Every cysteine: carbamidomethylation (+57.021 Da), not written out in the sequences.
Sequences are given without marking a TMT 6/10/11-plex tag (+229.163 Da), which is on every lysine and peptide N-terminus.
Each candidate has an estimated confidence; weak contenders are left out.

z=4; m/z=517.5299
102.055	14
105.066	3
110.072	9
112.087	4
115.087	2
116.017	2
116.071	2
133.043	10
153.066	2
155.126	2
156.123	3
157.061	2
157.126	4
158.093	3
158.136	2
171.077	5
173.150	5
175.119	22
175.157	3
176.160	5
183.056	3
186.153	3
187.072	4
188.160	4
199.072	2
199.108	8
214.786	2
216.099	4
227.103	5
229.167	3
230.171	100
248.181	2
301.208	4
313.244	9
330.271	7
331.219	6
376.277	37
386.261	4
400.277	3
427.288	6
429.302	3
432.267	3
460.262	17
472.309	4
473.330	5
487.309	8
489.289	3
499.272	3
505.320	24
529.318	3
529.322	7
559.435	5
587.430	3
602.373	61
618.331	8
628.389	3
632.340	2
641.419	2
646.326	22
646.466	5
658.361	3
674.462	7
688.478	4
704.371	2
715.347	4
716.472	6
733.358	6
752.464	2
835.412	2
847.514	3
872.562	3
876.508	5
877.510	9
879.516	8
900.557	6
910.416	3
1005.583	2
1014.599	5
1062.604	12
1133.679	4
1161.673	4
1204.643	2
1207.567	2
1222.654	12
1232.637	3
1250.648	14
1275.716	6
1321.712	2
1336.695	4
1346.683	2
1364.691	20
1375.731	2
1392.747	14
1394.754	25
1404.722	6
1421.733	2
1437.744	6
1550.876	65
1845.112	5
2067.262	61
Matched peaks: y1 at 376.277, y2 at 505.320, y3 at 602.373, b1 at 331.219, b2 at 460.262, b4 at 646.326, b5 at 733.358, b7 at 1250.648, b8 at 1364.691, y2-18 at 487.309, b3-18 at 499.272, b5-18 at 715.347, b7-18 at 1232.637, b8-18 at 1346.683, a2 at 432.267, a3 at 489.289, a4 at 618.331, a7 at 1222.654, a8 at 1336.695, CKN internal at 632.340, E immonium at 102.055, C(cam) immonium at 133.043, intact tag at 230.171
Proposed sequence: TEGESCKNTPEK (near certain, 99%)
PTMs: only the fixed ones
Elemental formula: C78[13C]12H150N19[15N]3O30S
Calculated mass: 2066.0923 Da
Share of listed intensity explained: 44%
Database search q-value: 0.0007
Source protein: Serotransferrin (TF, Q29443)
Precursor neutral mass: 2066.090 Da

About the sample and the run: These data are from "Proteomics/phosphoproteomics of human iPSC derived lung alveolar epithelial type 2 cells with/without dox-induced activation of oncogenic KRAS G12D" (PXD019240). Source species: Homo sapiens. The sample: strain: iPSC line with NKX2-1 GFP and SFTPC tdTomato reporters; material: iPSC-derived alveolar epithelial type 2 cells; genotype: doxycycline-inducible KRAS G12D in AAVS1; extract: whole proteome; tmt mix: doxycycline vs vehicle. The peptides come from proteins digested with trypsin. Note that the instrument was Q Exactive HF-X. These are deconvoluted peaks, so an ion of higher charge, the precursor included, can appear at its 1+ m/z.